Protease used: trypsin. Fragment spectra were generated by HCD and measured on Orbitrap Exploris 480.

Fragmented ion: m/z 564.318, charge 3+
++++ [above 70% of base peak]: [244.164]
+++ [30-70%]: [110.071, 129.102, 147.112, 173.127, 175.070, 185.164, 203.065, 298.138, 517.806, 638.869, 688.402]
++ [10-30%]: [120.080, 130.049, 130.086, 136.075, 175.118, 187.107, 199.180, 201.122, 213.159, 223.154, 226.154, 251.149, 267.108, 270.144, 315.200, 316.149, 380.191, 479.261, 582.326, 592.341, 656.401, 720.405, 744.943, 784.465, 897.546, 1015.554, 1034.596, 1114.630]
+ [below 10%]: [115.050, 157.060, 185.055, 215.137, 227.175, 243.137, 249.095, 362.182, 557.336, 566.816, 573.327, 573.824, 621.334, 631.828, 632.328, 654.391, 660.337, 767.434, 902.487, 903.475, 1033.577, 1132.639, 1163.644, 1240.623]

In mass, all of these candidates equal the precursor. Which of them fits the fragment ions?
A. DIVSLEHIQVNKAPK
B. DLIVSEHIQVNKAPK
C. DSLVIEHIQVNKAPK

C, sequence DSLVIEHIQVNKAPK. Matched b and y ions: 12 for A, 11 for B and 16 for C.

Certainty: almost certain, 99%
Annotation: 110.071: imm. H | 129.102: y1-H2O | 130.086: y1-NH3 | 147.112: y1 | 173.127: SL-CO internal | 175.070: a2 | 185.055: b2-H2O | 185.164: LV-CO internal | 201.122: SL internal | 203.065: b2 | 213.159: LV internal | 223.154: HI-CO internal | 226.154: y2-H2O | 244.164: y2 | 249.095: EH-H2O internal | 251.149: HI internal | 267.108: EH internal | 298.138: b3-H2O | 315.200: y3 | 316.149: b3 | 362.182: IEH-H2O internal | 380.191: IEH internal | 479.261: VIEH internal | 517.806: y9^2 | 557.336: y5 | 573.327: y10-H2O^2 | 573.824: y10-H2O^2 M+1 | 582.326: y10^2 | 638.869: y11^2 | 656.401: y6 | 688.402: y12^2 | 744.943: y13^2 | 767.434: y7-NH3 | 784.465: y7 | 897.546: y8 | 1034.596: y9 | 1163.644: y10